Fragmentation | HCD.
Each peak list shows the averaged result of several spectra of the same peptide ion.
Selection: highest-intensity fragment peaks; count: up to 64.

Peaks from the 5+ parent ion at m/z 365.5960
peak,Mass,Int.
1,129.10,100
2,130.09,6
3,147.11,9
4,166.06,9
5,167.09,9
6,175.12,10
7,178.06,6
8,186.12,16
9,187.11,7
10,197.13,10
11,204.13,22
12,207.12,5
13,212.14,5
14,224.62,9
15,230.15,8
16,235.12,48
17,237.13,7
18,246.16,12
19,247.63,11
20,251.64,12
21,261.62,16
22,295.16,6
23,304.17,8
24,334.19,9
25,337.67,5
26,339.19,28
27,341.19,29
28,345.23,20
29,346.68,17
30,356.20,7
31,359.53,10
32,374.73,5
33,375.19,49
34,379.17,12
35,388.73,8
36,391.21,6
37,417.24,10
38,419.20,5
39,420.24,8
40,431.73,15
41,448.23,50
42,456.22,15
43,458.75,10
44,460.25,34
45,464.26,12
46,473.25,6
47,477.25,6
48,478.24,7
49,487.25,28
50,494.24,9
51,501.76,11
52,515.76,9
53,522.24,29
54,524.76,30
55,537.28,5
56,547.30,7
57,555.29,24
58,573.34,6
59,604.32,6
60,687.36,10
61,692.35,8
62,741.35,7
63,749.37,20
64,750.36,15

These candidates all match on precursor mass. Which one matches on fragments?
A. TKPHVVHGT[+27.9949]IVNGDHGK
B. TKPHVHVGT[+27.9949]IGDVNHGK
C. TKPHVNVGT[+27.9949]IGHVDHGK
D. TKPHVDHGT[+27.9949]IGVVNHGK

The answer is TKPHVNVGT[+27.9949]IGHVDHGK, option C. Compare the matched b and y ions: 8 for A, 7 for B, 16 for C and 7 for D.

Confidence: 99%
Interpreted peaks:
| m/z | ion |
|---|---|
| 147.11 | y1 +K |
| 204.13 | y2 +G |
| 341.19 | y3 +H |
| 456.22 | y4 +D |
| 555.29 | y5 +V |
| 692.35 | y6 +H |
| 346.68 | y6 2+ |
| 749.37 | y7 +G |
| 375.19 | y7 2+ |
| 431.73 | y8 2+ +I |
| 524.76 | y10 2+ +GT[+27.9949] |
| 230.15 | b2 +TK |
| 464.26 | b4 +PH |
| 339.19 | b6 2+ +VN |
| 388.73 | b7 2+ +V |
| 417.24 | b8 2+ +G |
| 129.10 | y1-H2O |
| 130.09 | y1-NH3 |
| 186.12 | y2-H2O |
| 187.11 | y2-NH3 |
| 537.28 | y5-H2O |
| 337.67 | y6-H2O 2+ |
| 487.25 | y9-H2O 2+ |
| 515.76 | y10-H2O 2+ |
| 212.14 | b2-H2O |
| 334.19 | internal-PHV |
| 448.23 | internal-PHVN |
| 547.30 | internal-PHVNV |
| 604.32 | internal-PHVNVG |
| 750.36 | y7 isotope |